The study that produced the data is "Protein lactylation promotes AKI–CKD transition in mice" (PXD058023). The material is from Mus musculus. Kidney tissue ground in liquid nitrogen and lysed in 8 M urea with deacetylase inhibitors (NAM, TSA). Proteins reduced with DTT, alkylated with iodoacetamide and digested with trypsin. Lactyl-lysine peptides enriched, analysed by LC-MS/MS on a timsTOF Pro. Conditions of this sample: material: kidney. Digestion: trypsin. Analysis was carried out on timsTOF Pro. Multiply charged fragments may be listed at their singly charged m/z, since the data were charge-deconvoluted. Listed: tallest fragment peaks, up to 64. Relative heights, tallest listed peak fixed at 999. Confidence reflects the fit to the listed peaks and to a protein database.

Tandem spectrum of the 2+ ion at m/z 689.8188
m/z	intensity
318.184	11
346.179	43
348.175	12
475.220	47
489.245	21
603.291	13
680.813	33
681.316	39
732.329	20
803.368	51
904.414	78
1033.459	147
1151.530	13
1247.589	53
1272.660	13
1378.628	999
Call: MK[hydroxyisobutyryl]ETAENYLGH
Assignment confidence: highly likely, 90%
Elemental formula: C59H91N15O21S | Theoretical neutral mass: 1377.6235 Da | Precursor mass error: -0.3 ppm | Organism: Mus musculus | Observed mass: 1377.623 Da
Fragment matches:
1378.628 → p
1033.459 → y9
904.414 → y8
1247.589 → y10
803.368 → y7
475.220 → b3
346.179 → b2
681.316 → p-H2O^2+ M+1
680.813 → p-H2O^2+
489.245 → y4
732.329 → y6
603.291 → y5
318.184 → a2